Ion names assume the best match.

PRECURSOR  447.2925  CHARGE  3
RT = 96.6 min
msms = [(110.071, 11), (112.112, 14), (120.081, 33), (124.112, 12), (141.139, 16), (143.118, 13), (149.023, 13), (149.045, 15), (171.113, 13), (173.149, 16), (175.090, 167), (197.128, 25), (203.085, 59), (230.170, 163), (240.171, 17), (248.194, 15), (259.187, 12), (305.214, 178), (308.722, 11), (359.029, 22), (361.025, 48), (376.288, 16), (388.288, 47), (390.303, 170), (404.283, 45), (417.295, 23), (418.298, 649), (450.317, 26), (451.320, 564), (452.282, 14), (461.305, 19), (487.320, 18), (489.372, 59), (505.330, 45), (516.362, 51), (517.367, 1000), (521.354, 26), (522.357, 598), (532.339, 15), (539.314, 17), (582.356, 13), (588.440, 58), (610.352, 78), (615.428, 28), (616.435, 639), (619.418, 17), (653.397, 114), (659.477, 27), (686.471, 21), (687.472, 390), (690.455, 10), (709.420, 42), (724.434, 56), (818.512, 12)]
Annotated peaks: 143.12 -> int VA-CO; 171.11 -> int VA; 175.09 -> int AM-CO; 203.09 -> int AM; 305.21 -> tag ion; 390.30 -> a1; 418.30 -> b1; 451.32 -> y1; 489.37 -> a2; 505.33 -> y2-NH3; 517.37 -> b2; 522.36 -> y2; 588.44 -> a3; 616.44 -> b3; 653.40 -> y3; 659.48 -> a4; 687.47 -> b4; 724.43 -> y4; 818.51 -> b5
Assignment: (tmtpro)-IVVAMAK(tmtpro)
Posterior probability: 99%
Mods: a TMTpro tag on the N-terminus and a TMTpro tag on K7 | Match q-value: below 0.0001 | Source protein: Enoyl-CoA hydratase, mitochondrial (ECHS1, P30084) | Protein positions: 235-241 | Precursor neutral mass: 1338.856 Da

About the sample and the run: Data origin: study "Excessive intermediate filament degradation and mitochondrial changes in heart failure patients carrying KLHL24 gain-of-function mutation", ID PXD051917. Species of origin: Homo sapiens. Enzyme used for proteolysis: trypsin. Tandem mass spectra were obtained on Orbitrap Exploris 480 by means of HCD fragmentation.